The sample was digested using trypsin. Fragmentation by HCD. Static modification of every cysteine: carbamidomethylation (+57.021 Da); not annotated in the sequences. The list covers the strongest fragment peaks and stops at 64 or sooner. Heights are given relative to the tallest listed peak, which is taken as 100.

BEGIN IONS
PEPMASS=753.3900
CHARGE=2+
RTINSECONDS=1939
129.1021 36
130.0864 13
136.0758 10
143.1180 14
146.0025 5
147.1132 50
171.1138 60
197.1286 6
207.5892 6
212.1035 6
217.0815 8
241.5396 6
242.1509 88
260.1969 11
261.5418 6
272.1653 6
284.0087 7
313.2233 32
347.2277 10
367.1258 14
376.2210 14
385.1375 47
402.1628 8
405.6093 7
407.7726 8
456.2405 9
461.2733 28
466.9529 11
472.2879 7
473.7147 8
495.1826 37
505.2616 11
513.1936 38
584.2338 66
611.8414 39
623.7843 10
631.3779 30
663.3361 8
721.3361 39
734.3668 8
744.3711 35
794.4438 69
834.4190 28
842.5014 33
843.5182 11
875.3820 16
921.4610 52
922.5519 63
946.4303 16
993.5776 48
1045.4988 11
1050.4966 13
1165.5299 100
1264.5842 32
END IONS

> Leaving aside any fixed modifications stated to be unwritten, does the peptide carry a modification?
Yes. To be listed: cyclisation to pyroglutamate on the N-terminus.

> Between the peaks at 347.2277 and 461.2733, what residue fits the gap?
The observed gap, 114.0456, agrees with the residue mass of asparagine (N), 114.0429.

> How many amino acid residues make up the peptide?
The peptide is 14 residues long.

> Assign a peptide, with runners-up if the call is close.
{"(-17.03)-QGDTQAKYAVNSIK": 0.99}

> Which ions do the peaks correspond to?
* 794.4438 = y7
* 584.2338 = b6
* 922.5519 = y8
* 171.1138 = internal AV
* 147.1132 = y1
* 993.5776 = y9
* 385.1375 = b4
* 611.8414 = y11^2+
* 513.1936 = b5
* 495.1826 = b5-H2O
* 129.1021 = y1-H2O
* 744.3711 = p-H2O^2+
* 631.3779 = y6
* 461.2733 = y4
* 875.3820 = b8
* 946.4303 = b9
* 143.1180 = internal AV-CO
* 367.1258 = b4-H2O
* 130.0864 = y1-NH3
* 260.1969 = y2
* 1045.4988 = b10
* 136.0758 = immonium Y
* 347.2277 = y3
* 623.7843 = b12^2+
* 402.1628 = internal GDTQ
* 473.7147 = b9^2+
* 217.0815 = internal DT

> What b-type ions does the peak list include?
b4, b5, b6, b8, b9, b10 and b12.

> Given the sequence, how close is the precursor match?
m/z (calc) = 753.3834; error = +8.8 ppm.

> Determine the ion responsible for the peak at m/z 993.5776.
m/z 993.5776 is identified as y9, representing the last 9 residues (AKYAVNSIK), charge 1+.

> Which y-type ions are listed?
y1, y2, y3, y4, y6, y7, y8, y9 and y11.